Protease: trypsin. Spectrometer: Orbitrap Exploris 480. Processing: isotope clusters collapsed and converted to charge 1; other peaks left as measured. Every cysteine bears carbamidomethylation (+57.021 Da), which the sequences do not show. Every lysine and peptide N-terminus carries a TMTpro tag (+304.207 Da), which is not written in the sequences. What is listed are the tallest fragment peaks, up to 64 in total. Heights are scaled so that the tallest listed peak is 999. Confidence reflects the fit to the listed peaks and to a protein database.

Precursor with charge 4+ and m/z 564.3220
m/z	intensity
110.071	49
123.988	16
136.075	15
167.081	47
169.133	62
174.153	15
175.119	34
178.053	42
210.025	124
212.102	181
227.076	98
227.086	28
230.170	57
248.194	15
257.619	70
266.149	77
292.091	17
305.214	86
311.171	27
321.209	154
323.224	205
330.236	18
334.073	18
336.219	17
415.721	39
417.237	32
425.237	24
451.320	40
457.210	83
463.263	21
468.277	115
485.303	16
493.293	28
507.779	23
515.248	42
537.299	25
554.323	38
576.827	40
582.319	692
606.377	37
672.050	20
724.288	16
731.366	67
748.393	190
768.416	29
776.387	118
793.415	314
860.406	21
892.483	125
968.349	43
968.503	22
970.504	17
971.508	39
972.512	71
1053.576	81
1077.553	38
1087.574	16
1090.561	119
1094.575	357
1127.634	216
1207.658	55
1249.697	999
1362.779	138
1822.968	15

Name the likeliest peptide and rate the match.
#1 YNPNVLPVQCTGKR | 0.99

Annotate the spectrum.
y1 at 175.119, y5^2 at 463.263, y6 at 1053.576, y7^2 at 576.827, y8 at 1249.697, y8^3 at 417.237, y9 at 1362.779, b1 at 468.277, b2 at 582.319, b4 at 793.415, b5 at 892.483, b4-17 at 776.387, a2 at 554.323, parent^2 at 1127.634, NP internal at 212.102, PNV internal at 311.171, Y immonium at 136.075, intact tag at 305.214

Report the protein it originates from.
Sodium/potassium-transporting ATPase subunit beta-1 (Atp1b1, P07340), residues 205 to 218.

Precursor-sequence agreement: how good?
Compared with the calculated m/z (564.3210), the error amounts to +1.8 ppm.

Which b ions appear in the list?
b1, b2, b4 and b5.